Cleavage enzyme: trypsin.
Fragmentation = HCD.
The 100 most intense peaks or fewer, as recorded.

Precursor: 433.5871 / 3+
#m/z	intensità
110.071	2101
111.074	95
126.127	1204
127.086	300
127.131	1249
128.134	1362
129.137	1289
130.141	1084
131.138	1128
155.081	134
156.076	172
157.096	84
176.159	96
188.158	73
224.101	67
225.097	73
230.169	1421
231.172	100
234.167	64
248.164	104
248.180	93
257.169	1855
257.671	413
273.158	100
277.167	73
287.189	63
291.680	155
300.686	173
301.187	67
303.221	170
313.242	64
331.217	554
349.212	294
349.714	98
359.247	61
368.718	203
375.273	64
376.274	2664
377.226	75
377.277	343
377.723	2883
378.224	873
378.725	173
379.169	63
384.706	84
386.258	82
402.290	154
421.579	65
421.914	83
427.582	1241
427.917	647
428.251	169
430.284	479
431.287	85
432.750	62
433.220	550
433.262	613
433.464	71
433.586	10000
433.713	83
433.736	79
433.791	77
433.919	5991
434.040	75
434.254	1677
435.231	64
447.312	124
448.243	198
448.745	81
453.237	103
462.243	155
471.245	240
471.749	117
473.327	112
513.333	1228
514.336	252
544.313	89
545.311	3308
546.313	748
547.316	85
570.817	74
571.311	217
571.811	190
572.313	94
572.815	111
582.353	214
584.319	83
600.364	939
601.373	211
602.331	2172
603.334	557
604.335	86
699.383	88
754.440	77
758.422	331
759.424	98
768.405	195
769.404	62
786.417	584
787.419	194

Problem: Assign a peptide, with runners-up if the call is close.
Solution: [+229.1629]-TVDGPSHK[+229.1629]
Assignment confidence: fairly high, 90%

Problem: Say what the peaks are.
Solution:
| m/z | ion |
|---|---|
| 110.071 | imm. H |
| 111.074 | imm. H isotope |
| 126.127 | tag reporter |
| 127.086 | GP-CO internal |
| 127.131 | tag reporter |
| 128.134 | tag reporter |
| 129.137 | tag reporter |
| 130.141 | tag reporter |
| 131.138 | tag reporter |
| 155.081 | GP internal |
| 225.097 | SH internal |
| 230.169 | intact tag |
| 231.172 | intact tag isotope |
| 257.169 | y2++ |
| 257.671 | y2++ isotope |
| 291.680 | y3-H2O++ |
| 300.686 | y3++ |
| 301.187 | y3++ isotope |
| 303.221 | a1+ |
| 331.217 | b1+ |
| 349.212 | y4++ |
| 349.714 | y4++ isotope |
| 359.247 | y1-NH3+ |
| 368.718 | y5-H2O++ |
| 376.274 | y1+ |
| 377.277 | y1+ isotope |
| 377.723 | y5++ |
| 378.224 | y5++ isotope |
| 378.725 | y5++ 2nd isotope |
| 379.169 | GPSH internal |
| 402.290 | a2+ |
| 427.582 | precursor-H2O+++ |
| 427.917 | precursor-H2O+++ isotope |
| 428.251 | precursor-H2O+++ 2nd isotope |
| 430.284 | b2+ |
| 431.287 | b2+ isotope |
| 433.586 | precursor+++ |
| 435.231 | y6++ |
| 453.237 | b7-H2O++ |
| 462.243 | b7++ |
| 513.333 | y2+ |
| 514.336 | y2+ isotope |
| 545.311 | b3+ |
| 546.313 | b3+ isotope |
| 547.316 | b3+ 2nd isotope |
| 582.353 | y3-H2O+ |
| 584.319 | b4-H2O+ |
| 600.364 | y3+ |
| 601.373 | y3+ isotope |
| 602.331 | b4+ |
| 603.334 | b4+ isotope |
| 604.335 | b4+ 2nd isotope |
| 699.383 | b5+ |
| 754.440 | y5+ |
| 758.422 | a6+ |
| 759.424 | a6+ isotope |
| 768.405 | b6-H2O+ |
| 769.404 | b6-H2O+ isotope |
| 786.417 | b6+ |
| 787.419 | b6+ isotope |